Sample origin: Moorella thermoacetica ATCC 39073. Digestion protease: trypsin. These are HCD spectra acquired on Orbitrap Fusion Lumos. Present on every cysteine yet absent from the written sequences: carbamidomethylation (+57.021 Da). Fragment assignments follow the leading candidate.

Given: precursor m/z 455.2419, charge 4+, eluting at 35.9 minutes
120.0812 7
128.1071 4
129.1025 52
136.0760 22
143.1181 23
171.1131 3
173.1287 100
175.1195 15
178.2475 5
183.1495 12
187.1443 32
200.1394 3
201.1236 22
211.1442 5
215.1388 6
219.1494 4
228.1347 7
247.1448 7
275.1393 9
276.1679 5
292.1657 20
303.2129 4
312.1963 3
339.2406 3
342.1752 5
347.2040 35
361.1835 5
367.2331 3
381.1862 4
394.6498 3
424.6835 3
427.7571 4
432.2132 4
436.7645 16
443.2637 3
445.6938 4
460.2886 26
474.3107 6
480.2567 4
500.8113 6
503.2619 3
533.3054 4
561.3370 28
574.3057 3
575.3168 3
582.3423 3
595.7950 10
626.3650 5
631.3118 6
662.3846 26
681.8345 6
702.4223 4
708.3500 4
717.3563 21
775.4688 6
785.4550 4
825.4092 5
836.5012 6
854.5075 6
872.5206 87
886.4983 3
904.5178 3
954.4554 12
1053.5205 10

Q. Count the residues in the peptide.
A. Number of residues: 16.

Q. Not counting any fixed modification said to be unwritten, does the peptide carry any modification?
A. No, nothing to report.

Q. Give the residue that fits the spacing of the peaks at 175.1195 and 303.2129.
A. A difference of 128.0934 is observed; it matches lysine (K), residue mass 128.0950.

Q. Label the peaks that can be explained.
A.
- 143.1181: a2
- 136.0760: immonium Y
- 717.3563: y12++
- 175.1195: y1
- 954.4554: y7
- 595.7950: y9++
- 1053.5205: y8
- 681.8345: y11++
- 631.3118: y10++
- 825.4092: y6
- 303.2129: y2
- 533.3054: y4
- 708.3500: y12-H2O++
- 171.1131: b2
- 367.2331: b4-H2O

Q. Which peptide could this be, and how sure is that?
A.
1. GITIATAHVEYETEKR [99%]

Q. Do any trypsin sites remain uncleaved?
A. The enzyme failed to cut after K15, giving a count of 1.

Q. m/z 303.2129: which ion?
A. m/z 303.2129 represents y2, namely the last 2 residues (KR), charge 1+.